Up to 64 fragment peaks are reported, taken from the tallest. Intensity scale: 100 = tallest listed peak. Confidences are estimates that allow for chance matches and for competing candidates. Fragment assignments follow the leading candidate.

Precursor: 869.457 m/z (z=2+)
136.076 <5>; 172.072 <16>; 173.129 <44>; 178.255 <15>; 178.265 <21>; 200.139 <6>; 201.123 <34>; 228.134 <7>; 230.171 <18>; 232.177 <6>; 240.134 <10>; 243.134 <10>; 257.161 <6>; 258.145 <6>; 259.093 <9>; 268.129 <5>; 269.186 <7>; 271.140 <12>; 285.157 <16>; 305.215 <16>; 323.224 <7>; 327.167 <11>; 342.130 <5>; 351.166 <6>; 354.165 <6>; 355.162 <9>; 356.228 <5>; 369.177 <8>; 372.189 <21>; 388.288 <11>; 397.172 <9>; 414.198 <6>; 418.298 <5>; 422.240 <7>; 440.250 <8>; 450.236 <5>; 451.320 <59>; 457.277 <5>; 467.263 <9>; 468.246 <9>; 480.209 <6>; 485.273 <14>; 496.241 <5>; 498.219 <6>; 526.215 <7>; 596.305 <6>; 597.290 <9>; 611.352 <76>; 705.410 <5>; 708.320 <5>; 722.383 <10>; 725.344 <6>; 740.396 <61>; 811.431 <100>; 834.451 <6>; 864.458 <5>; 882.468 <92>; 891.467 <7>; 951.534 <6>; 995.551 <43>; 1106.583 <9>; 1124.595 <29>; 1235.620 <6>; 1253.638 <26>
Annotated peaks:
451.320: y1+
611.352: y2+
740.396: y3+
811.431: y4+
882.468: y5+
995.551: y6+
1124.595: y7+
1253.638: y8+
201.123: b2+
258.145: b3+
372.189: b4+
485.273: b5+
722.383: y3-H2O+
864.458: y5-H2O+
1106.583: y7-H2O+
1235.620: y8-H2O+
240.134: b3-H2O+
355.162: b4-NH3+
467.263: b5-H2O+
468.246: b5-NH3+
596.305: b6-H2O+
597.290: b6-NH3+
725.344: b7-H2O+
173.129: a2+
457.277: a5+
172.072: internal GN
200.139: internal NI-CO
228.134: internal NI
243.134: internal IE
259.093: internal EE
271.140: internal VGN
285.157: internal GNI
414.198: internal GNIE
305.215: whole tag
Putative peptide: TVGNIEELAAEC[Carbamidomethyl]K[TMTpro]
P(correct): 99%
Mods: carbamidomethylation on C12 and a TMTpro tag on K13 | Elemental formula: C67[13C]7H125N17[15N]2O26S | Explained intensity: 78% | Cleavages seen: 11 of 12 | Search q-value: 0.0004 | Species: Mus musculus

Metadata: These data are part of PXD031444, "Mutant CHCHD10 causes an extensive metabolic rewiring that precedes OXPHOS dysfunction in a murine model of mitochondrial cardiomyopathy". In terms of species, the sample is from Mus musculus. Sample details: material: heart. For digestion, trypsin was used. The instrument was Orbitrap Fusion Lumos, and the fragmentation method was HCD.